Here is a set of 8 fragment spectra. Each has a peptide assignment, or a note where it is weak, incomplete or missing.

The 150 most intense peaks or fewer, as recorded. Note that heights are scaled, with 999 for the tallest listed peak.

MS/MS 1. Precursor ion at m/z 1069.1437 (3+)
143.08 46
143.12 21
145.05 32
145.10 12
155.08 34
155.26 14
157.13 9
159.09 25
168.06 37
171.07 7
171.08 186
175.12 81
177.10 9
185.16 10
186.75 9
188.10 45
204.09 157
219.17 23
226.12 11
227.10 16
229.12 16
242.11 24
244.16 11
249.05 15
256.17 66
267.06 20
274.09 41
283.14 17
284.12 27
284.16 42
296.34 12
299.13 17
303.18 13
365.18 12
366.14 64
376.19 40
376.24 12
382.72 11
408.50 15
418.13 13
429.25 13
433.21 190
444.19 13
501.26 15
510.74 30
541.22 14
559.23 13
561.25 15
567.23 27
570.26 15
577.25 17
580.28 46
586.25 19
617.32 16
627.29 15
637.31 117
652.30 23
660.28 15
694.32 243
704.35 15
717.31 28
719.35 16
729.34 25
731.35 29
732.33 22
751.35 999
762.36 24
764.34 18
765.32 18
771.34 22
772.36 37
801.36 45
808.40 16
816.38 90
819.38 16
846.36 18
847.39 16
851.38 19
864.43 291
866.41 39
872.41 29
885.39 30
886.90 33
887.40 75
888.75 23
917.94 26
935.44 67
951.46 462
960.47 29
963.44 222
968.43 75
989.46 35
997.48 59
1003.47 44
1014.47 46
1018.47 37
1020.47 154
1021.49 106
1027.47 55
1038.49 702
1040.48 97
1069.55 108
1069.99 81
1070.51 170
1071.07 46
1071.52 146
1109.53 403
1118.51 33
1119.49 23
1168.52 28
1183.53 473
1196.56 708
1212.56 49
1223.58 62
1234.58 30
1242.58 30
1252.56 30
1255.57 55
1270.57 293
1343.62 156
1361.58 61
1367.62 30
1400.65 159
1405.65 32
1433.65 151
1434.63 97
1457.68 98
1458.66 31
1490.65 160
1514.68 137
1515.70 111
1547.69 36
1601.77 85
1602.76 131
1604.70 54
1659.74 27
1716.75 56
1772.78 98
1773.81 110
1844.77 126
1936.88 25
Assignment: VC(+57.02)GR(+28.03)GGGGSFGYSYGGGSGGGFSASSLGGGFGGGSR
Probability: 0.80
Close rivals: none found
Fragment annotation: 175.12 y1; 376.19 y4; 433.21 y5; 501.26 b4; 510.74 b11(2+); 580.28 y6; 637.31 y7; 694.32 y8; 717.31 b14(2+); 729.34 b8; 751.35 y9; 765.32 b16-H2O(2+); 801.36 y19(2+); 816.38 b9; 846.36 b18(2+); 847.39 y10-NH3; 864.43 y10; 886.90 y22(2+); 935.44 a10; 951.46 y11; 963.44 b10; 968.43 y23(2+); 1020.47 b11; 1021.49 y12-NH3; 1038.49 y12; 1109.53 y13; 1183.53 b12; 1196.56 y14; 1252.56 b13-H2O; 1270.57 b13; 1343.62 y15; 1400.65 y16; 1433.65 b14; 1457.68 y17; 1490.65 b15; 1514.68 y18; 1547.69 b16; 1604.70 b17; 1772.78 y22; 1844.77 b21-H2O

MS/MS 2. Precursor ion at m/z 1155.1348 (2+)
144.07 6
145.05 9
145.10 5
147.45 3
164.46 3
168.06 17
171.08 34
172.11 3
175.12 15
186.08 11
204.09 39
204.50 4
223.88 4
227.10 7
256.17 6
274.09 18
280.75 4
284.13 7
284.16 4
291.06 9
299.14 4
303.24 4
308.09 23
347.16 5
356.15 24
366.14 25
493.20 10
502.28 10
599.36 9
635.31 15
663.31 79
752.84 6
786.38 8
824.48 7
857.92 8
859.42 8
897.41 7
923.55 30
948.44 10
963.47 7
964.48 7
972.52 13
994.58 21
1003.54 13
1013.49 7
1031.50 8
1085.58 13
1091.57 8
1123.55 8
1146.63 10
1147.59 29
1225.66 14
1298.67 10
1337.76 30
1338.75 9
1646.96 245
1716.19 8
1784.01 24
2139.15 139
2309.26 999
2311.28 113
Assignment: VAPEEHPVLLTEAPLNPK(+14.02)ANR
Probability: 0.35
Close rivals: none found
Fragment annotation: 175.12 y1; 356.15 internal PEE; 493.20 internal PEEH; 599.36 y5; 635.31 a6; 663.31 b6; 859.42 b8; 923.55 y8; 972.52 b9; 994.58 y9; 1146.63 p-NH3(2+); 1337.76 y12; 1646.96 y15; 1784.01 y16; 2139.15 y19; 2309.26 p

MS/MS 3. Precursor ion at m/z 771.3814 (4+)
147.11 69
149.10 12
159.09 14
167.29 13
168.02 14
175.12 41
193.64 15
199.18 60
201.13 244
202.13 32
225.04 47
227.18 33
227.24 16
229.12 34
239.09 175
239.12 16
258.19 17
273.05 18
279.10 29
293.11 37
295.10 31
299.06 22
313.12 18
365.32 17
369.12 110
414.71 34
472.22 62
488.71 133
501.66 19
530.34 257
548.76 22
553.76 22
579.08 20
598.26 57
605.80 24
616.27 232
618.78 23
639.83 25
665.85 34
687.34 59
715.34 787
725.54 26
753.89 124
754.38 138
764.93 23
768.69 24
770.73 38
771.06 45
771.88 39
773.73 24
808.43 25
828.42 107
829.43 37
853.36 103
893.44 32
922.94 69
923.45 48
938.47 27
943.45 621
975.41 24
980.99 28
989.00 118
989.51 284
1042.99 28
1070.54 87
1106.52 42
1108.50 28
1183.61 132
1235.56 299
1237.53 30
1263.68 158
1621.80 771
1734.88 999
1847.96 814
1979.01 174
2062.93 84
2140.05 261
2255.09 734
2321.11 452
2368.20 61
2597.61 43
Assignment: none found

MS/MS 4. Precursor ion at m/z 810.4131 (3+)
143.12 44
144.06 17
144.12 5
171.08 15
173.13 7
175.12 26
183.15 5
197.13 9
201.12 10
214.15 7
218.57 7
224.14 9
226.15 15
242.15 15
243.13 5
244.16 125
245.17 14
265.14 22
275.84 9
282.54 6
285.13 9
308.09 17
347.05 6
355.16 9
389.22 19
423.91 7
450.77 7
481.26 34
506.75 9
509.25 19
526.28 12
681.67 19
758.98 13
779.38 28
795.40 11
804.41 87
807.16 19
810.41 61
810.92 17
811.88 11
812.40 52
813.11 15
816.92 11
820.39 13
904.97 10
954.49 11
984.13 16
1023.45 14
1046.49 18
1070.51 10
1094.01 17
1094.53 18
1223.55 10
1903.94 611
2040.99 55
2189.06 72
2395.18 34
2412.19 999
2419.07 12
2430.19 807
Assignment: QLFHPEQLITGK(+14.02)EDAANNYAR
Probability: 0.30
Close rivals: QLFHPE(+14.02)QLITGKEDAANNYAR (prob. 0.10)
The site of the modification is ambiguous.
Fragment annotation for the leading candidate: 175.12 y1; 214.15 a2; 224.14 b2-H2O; 242.15 b2; 355.16 internal PEQ; 389.22 b3; 509.25 b4-NH3; 526.28 b4; 779.38 y7; 804.41 p-H2O(3+); 810.41 p(3+); 816.92 b14-H2O(2+); 1023.45 y9; 1094.53 y19(2+); 1903.94 y17; 2040.99 y18

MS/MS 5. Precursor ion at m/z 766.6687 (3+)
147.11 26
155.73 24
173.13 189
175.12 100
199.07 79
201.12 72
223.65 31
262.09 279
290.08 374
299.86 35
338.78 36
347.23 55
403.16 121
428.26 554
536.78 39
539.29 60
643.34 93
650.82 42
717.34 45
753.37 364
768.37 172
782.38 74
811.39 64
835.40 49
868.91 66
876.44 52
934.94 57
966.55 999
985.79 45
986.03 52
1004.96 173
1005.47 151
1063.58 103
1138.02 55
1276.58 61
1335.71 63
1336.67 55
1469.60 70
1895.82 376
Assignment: C(+57.02)ELC(+57.02)DDGYFGDPLGRN(+0.98)GPVR
Probability: 0.85
Close rivals: none found
Mods: carbamidomethylation on C1, carbamidomethylation on C4 and deamidation on N16; Molecular formula: C96H144N28O34S2; Stretches of unproven order: C1-E2, C4-D6, G7-Y8, F9-D11, P12-N16, G17-V19
Fragment annotation: 175.12 y1; 262.09 a2; 290.08 b2; 403.16 b3; 428.26 y4; 539.29 internal PLGRN(+0.98); 643.34 y12(2+); 753.37 y14(2+); 966.55 y9; 1004.96 y18(2+); 1005.47 y18(2+) isotope; 1895.82 y17

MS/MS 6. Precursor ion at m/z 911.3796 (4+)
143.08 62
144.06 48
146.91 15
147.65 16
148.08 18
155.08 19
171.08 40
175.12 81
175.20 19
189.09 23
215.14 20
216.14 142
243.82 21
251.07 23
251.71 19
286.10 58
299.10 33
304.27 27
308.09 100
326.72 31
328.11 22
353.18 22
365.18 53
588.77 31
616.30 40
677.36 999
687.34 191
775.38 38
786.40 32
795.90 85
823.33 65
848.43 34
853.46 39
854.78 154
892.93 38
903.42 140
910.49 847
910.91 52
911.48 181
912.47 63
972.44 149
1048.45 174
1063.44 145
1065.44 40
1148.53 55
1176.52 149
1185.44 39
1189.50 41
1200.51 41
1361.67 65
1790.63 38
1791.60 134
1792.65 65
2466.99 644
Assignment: RATAESASEC(+57.02)LPC(+57.02)DC(+57.02)N(+0.98)GRSQEC(+57.02)YFDPELYR
Probability: 0.55
Close rivals: none found
Fragment annotation: 175.12 y1; 588.77 b11(2+); 616.30 b6; 677.36 y5; 687.34 b7; 903.42 b9; 1063.44 b10; 1148.53 a11; 1176.52 b11; 2466.99 y19

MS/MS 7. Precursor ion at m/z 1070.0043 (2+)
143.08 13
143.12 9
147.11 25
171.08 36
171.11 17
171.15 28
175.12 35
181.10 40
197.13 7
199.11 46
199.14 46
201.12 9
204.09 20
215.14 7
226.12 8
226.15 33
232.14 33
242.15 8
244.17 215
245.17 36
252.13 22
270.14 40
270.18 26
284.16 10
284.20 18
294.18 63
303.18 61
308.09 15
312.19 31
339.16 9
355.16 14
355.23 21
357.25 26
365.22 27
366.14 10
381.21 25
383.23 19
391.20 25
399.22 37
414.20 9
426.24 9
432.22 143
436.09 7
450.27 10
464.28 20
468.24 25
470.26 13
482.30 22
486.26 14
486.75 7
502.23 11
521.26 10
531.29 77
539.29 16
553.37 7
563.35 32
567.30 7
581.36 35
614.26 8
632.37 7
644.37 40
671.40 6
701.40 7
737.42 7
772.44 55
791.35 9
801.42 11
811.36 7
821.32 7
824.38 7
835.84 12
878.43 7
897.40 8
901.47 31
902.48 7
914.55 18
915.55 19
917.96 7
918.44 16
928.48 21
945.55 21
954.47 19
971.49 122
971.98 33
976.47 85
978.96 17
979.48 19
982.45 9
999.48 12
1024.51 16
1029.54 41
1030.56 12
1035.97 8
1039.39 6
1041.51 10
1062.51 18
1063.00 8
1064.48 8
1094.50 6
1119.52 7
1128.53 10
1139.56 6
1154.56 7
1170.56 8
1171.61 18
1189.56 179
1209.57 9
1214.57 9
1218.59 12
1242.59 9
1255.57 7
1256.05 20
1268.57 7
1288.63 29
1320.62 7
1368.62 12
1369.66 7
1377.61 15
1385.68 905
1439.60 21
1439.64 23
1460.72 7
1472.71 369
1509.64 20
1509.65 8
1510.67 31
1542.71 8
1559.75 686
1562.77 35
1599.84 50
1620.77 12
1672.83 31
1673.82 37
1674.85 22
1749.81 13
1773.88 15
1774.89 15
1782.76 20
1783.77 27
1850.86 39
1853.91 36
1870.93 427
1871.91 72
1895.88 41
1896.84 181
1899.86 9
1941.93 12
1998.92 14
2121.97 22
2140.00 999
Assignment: AAFTEC(+57.02)C(+57.02)QAADK(+14.02)AAC(+57.02)LLPK
Probability: 0.40
Close rivals: none found
Fragment annotation: 143.08 b2; 147.11 y1; 226.15 y2-H2O; 244.17 y2; 245.17 y2 isotope; 357.25 y3; 391.20 b4; 502.23 b5-H2O; 701.40 y6; 772.44 y7; 914.55 y8; 915.55 y8 isotope; 1039.39 b9; 1509.64 b14; 1782.76 b16; 1783.77 b16 isotope

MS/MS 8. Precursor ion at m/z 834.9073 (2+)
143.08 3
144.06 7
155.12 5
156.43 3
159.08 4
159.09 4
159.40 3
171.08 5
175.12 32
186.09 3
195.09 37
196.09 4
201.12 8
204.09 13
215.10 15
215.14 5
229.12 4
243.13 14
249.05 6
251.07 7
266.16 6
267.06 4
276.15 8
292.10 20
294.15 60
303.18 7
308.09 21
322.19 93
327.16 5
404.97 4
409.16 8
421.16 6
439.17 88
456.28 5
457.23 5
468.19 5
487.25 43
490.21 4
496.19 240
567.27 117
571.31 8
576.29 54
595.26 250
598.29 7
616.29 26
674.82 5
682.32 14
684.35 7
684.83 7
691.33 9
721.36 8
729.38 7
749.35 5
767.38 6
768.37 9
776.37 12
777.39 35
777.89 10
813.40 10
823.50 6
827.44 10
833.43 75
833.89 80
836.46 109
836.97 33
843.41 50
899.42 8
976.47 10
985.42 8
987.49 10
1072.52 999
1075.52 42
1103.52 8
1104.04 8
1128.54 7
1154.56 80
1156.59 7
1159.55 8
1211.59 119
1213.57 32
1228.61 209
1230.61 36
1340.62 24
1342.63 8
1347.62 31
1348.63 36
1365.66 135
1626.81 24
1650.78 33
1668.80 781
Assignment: no peptide assigned

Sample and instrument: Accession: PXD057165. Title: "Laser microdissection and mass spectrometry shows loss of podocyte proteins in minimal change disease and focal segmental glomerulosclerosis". Taxon: Homo sapiens. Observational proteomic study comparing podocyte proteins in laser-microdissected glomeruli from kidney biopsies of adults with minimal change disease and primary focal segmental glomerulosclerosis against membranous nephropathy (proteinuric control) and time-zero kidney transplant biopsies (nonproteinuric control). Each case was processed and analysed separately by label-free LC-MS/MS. Proteolysis was carried out with trypsin. The measurements were made on Q Exactive.